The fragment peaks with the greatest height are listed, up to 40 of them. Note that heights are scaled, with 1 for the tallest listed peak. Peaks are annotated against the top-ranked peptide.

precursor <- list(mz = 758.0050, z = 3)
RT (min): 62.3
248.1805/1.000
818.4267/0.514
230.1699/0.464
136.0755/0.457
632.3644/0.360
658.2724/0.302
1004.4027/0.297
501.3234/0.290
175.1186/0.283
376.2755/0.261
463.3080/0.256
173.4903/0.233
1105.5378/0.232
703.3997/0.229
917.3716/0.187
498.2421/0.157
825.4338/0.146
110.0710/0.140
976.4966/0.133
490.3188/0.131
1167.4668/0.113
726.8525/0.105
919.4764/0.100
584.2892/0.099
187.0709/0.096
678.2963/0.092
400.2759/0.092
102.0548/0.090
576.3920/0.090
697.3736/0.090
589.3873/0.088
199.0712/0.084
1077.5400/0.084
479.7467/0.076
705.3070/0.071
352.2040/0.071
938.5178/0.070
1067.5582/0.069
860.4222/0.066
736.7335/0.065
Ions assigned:
| m/z | ion |
|---|---|
| 175.1186 | y1 |
| 498.2421 | y4 |
| 658.2724 | y5 |
| 917.3716 | y7 |
| 1004.4027 | y8 |
| 1167.4668 | y9 |
| 400.2759 | b2 |
| 501.3234 | b3 |
| 632.3644 | b4 |
| 703.3997 | b5 |
| 818.4267 | b6 |
| 919.4764 | b7 |
| 976.4966 | b8 |
| 1105.5378 | b9 |
| 1077.5400 | a9 |
| 187.0709 | internal AD |
| 102.0548 | immonium E |
| 110.0710 | immonium H |
| 136.0755 | immonium Y |
| 230.1699 | whole tag |
Rank 1: [TMT6plex]-GLTMADTGEYSC[Carbamidomethyl]VC[Carbamidomethyl]GHER (prob. 99%)
Precursor error: +0.5 ppm
Bond coverage: 13 of 17
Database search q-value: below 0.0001
Precursor neutral mass: 2270.993 Da

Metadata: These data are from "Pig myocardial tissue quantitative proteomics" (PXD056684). The sample material stems from Sus scrofa domesticus. The sample: strain: Large White; material: myocardial tissue. The digesting enzyme was trypsin. The spectra come from Orbitrap Fusion, and fragmentation was by HCD.